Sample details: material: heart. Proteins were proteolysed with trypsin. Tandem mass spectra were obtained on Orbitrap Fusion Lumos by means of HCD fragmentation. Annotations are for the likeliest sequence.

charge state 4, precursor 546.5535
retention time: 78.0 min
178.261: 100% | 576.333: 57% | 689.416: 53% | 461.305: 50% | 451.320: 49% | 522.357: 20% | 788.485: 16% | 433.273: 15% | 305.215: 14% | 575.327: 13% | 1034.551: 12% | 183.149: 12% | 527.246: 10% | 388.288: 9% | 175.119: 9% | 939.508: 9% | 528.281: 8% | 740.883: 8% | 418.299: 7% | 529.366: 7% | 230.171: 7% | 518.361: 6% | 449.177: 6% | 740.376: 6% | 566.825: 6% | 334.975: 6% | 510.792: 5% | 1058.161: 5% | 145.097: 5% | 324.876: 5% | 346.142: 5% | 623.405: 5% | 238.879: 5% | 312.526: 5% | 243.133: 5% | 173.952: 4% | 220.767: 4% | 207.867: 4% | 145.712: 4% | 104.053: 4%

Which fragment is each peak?
451.320: y1+ +K(tmtpro), 522.357: y2+ +A, 623.405: y3+ +T, 939.508: y7+, 575.327: y9++ +PL, 461.305: b2+ +(tmtpro)-GV, 576.333: b3+ +D, 689.416: b4+ +I, 788.485: b5+ +V, 1034.551: b7+ +MD, 346.142: internal-VMD, 527.246: internal-PLGGSD, 104.053: imm M, 305.215: cleaved tag

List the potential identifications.
(tmtpro)-GVDIVMDPLGGSDTAK(tmtpro) - 0.99

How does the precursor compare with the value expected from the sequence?
From the calculated m/z, 546.5523, an error of +2.2 ppm follows.

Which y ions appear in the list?
y1, y2, y3, y7 and y9.

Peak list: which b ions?
b2, b3, b4, b5 and b7.

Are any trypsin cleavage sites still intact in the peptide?
No, none.